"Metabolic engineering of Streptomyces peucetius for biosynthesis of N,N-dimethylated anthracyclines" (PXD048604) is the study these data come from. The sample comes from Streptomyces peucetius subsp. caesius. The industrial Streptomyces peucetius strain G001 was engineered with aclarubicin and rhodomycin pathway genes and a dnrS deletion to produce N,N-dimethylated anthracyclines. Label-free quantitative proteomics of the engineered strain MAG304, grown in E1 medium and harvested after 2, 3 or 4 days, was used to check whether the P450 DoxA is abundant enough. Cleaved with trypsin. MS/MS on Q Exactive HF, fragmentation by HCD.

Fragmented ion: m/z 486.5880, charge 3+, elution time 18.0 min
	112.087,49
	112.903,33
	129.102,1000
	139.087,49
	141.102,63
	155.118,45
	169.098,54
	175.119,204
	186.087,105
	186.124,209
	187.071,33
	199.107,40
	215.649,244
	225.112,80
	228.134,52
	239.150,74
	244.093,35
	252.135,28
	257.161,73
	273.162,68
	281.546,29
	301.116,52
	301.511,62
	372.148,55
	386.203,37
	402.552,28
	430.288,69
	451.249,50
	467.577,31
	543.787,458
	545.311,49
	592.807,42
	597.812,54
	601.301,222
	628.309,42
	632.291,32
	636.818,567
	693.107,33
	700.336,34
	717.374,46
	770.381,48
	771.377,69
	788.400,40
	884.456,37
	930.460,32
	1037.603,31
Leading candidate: GKADGQIAGDDVRR
Assignment confidence: 0.99
Calculated monoisotopic mass: 1456.7383 Da
Intensity explained: 60%
Cleavages seen: 9 of 13
Protein match: RNA polymerase sigma factor SigA (sigA, A0ABY6ID11)
Location: 26-39
Species: Streptomyces peucetius
Residues whose order the peaks leave open: G5-Q6, A8-D10, V12-R13
Fragment matches: 636.818 y12^2+, 543.787 y10^2+, 215.649 y3^2+, 601.301 y11^2+, 186.124 b2, 175.119 y1, 186.087 int GQ, 239.150 b3-H2O, 257.161 b3, 771.377 y7-NH3, 430.288 y3, 273.162 y4^2+, 169.098 b2-NH3, 301.116 int DGQ, 451.249 y8^2+, 545.311 y4, 112.087 immonium R-NH3, 628.309 y12-NH3^2+, 788.400 y7, 884.456 y8-NH3, 244.093 int ADG, 700.336 y6-NH3, 187.071 int AD, 467.577 y13^3+